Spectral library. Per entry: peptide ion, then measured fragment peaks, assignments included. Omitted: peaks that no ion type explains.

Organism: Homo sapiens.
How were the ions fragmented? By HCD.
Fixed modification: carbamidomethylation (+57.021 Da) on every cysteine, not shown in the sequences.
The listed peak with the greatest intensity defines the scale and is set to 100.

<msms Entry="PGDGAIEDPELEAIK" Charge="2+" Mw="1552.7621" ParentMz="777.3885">
<m_z>102.0556 127.0870 129.1026 130.0866 147.1131 155.0817 157.1340 185.1290 201.0875 215.1395 225.1236 227.1031 242.1140 242.1503 243.1346 244.0934 245.0771 260.1974 270.1089 301.1148 314.1712 327.1304 331.2345 340.1867 358.1599 370.1726 380.1569 398.1676 460.2776 469.2301 483.2571 493.2429 511.2520 540.2683 573.3616 640.2949 653.3528 755.3213 799.4569 914.4852 981.4155 1025.5101 1043.5278 1094.5006 1156.6110 1223.5413 1227.6473 1284.6697 1294.5797 1399.7029 1456.7163</m_z>
<abundance>16 9 32 20 40 25 7 7 5 15 6 6 6 8 13 15 9 17 69 9 6 30 23 9 6 40 15 78 15 10 33 6 29 17 14 21 8 50 100 33 22 8 59 9 39 9 10 15 10 7 11</abundance>
<ion>"imm(E)" "a2" "y1-H2O" "y1-NH3" "y1" "b2" "int. AI-CO" "int. AI" "int. EA" "int. IE-CO" "int. IE-H2O" "int. PE" "a3" "int. GAI" "int. IE" "int. DGA" "int. ED" "y2" "b3" "int. GDGA" "int. AIE" "b4" "y3" "int. PEL" "int. IED" "a5" "b5-H2O" "b5" "y4" "int. PELE" "a6" "b6-H2O" "b6" "int. PELEA" "y5" "b7" "int. PELEAI" "b8" "y7" "y8" "b10" "y9-H2O" "y9" "b11" "y10" "b12" "y11" "y12" "b13" "y13" "y14"</ion>
</msms>
Estimated confidence: 99%